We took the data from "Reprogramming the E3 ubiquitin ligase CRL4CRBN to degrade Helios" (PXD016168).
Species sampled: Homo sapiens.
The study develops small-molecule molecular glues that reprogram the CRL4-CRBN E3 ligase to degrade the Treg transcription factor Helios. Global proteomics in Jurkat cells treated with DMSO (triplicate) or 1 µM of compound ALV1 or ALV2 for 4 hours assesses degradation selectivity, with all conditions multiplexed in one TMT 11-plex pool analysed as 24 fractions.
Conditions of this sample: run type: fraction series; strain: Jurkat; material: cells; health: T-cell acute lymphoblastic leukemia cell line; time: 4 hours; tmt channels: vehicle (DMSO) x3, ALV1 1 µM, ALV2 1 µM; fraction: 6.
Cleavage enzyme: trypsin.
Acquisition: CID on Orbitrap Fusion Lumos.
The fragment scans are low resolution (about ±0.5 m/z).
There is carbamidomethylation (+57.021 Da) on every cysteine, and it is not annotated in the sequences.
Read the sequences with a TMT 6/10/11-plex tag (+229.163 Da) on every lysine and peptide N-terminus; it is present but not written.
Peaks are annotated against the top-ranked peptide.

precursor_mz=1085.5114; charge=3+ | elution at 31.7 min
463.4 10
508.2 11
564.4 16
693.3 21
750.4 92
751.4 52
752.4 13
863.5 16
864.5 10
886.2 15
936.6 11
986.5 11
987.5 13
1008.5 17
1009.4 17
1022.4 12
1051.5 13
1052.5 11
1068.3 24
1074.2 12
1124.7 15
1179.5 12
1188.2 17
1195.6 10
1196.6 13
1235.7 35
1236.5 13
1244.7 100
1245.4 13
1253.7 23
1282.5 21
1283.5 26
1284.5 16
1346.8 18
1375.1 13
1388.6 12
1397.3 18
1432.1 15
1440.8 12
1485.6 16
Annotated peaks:
ion	m/z
y2 +SK	463.4
y3 +T	564.4
y4 +E	693.3
y5 +G	750.4
y6 +I	863.5
y8 +ST	1051.5
y10 +GS	1195.6
y16²⁺	886.2
y18²⁺ +SN	986.5
b2 +DY	508.2
b7	1008.5
b10 +SST	1283.5
b16²⁺	936.6
b22²⁺	1196.6
y11 or y24²⁺	1282.5
y5 iso1	751.4
y6 iso1	864.5
y8 iso1	1052.5
b10 iso1	1284.5
Plausible peptides:
- DYPSNTTSSTSNSGNETSGSSTIGETSK, 0.90
Modified residues: only the fixed ones | Elemental formula: C125[13C]8H214N34[15N]2O58 | Calculated mass: 3253.5112 Da | Precursor error: +0.4 ppm | Intensity explained: 48% | Bonds covered: 12 of 27 | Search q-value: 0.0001 | Residues the ladder does not order: D1-Y2, P3-T7, S8-T10, S11-N12, S13-E16, T17-S18, G19-S20, S21-T22, S27-K28